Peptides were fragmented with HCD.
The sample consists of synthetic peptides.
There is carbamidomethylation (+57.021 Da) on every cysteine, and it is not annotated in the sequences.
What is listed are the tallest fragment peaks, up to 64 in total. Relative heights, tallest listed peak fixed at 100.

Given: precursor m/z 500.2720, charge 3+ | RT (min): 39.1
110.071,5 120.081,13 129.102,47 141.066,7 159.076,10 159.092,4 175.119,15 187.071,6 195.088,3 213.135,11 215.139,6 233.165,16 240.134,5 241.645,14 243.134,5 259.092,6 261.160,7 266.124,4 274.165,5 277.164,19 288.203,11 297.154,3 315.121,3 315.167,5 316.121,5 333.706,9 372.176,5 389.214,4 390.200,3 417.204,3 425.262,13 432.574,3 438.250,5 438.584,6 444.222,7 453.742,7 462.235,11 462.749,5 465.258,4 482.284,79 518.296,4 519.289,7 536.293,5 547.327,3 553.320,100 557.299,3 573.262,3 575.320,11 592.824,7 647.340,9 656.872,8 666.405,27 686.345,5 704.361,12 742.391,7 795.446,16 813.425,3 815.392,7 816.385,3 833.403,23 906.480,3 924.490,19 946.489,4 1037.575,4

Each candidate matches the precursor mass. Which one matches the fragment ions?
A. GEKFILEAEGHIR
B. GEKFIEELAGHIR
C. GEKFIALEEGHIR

Answer: B
For the b and y ions, the match counts are 16 for A, 25 for B and 16 for C.

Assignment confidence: secure, 99%
What each peak is:
mz,ion
110.071,imm(H)
120.081,imm(F)
159.076,a2
175.119,y1
187.071,b2
195.088,int GH
213.135,y3^2
215.139,int IE-28
233.165,int FI-28
241.645,y4^2
243.134,int IE
259.092,int EE
261.160,int FI
266.124,int AGH
277.164,y5^2
288.203,y2
297.154,b3-18
315.167,b3
333.706,y6^2
372.176,int IEE
390.200,int FIE
417.204,b7^2
425.262,y3
438.250,y11^3
438.584,y11^3 isotope
444.222,b4-18
453.742,y8-18^2
462.235,b4
462.749,y8^2
465.258,y4-17
482.284,y4
518.296,int EKFI
519.289,y9^2
536.293,y5-17
547.327,a5
553.320,y5
575.320,b5
592.824,y10^2
656.872,y11^2
666.405,y6
686.345,b6-18
704.361,b6
795.446,y7
815.392,b7-18
816.385,b7-17
833.403,b7
906.480,y8-18
924.490,y8
946.489,b8
1037.575,y9